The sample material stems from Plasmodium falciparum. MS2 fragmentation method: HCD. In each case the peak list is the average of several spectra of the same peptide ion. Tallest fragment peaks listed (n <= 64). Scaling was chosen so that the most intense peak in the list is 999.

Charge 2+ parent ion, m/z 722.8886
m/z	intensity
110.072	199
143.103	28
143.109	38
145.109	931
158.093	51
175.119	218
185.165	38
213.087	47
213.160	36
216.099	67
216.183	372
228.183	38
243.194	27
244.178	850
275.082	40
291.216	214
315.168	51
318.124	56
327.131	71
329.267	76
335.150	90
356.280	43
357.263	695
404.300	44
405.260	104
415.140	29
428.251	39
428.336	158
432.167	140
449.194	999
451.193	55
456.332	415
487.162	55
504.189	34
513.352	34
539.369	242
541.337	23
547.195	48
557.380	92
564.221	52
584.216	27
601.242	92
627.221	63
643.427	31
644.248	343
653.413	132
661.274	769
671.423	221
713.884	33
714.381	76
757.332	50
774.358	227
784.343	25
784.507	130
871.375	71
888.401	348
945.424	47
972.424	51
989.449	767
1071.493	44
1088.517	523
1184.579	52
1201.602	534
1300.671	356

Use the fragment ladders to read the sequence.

Precursor m/z 722.8886, charge 2+, neutral mass 1443.763 Da.

In the y series, reading runs from the C-terminus and begins at water plus a proton (19.018):
y1 175.119: +156.101 = R
y ion 335.150: +160.031 = perhaps C + G (order unknown)
y ion 449.194: +114.044 = N
y ion 564.221: +115.027 = D
y ion 661.274: +97.053 = P
y ion 774.358: +113.084 = L/I
y ion 888.401: +114.043 = N
y ion 989.449: +101.048 = T
y ion 1088.517: +99.068 = V
y ion 1201.602: +113.085 = L/I
From the final y ion to the whole peptide (MH+): 243.17 = V with the terminal +144.10

b ladder (N-terminus first), start = proton (1.007):
b1 244.178: +243.171 = V with the terminal +144.10
b2 357.263: +113.085 = L/I
b3 456.332: +99.069 = V
b4 557.380: +101.048 = T
b5 671.423: +114.043 = N
b6 784.507: +113.084 = L/I

So far the sequence reads (+144.10)-VLVTNLPDN<gap 160.031>R, with masses in place of the unread parts. I and L are not distinguished.

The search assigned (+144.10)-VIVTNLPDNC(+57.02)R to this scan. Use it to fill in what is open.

160.031 = C(+57.02) (calculated 160.031)
The whole peptide comes to 1443.763 Da, against 1443.763 measured.

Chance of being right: 99%
Ions assigned:
449.19	y_3+
145.11	tag ion
244.18	b_1+
661.27	y_5+
989.45	y_8+
357.26	b_2+
1201.60	y_10+
1088.52	y_9+
456.33	b_3+
216.18	a_1+
888.40	y_7+
644.25	y_5-NH3+
539.37	b_4-H2O+
774.36	y_6+
671.42	b_5+
175.12	y_1+
428.34	a_3+
432.17	y_3-NH3+
653.41	b_5-H2O+
784.51	b_6+
557.38	b_4+
335.15	y_2+
329.27	a_2+
714.38	parent-NH3++
871.38	y_7-NH3+
327.13	int(PDN)
216.10	int(TN)
318.12	y_2-NH3+
487.16	int(PDNC(+57.02))
564.22	y_4+
1184.58	y_10-NH3+
315.17	int(VTN)
972.42	y_8-NH3+
158.09	y_1-NH3+
757.33	y_6-NH3+
547.20	y_4-NH3+
213.09	int(PD)
1071.49	y_9-NH3+
275.08	int(NC(+57.02))
428.25	int(IVTN)
185.17	int(IV-CO)
213.16	int(IV)
713.88	parent-H2O++
643.43	a_5+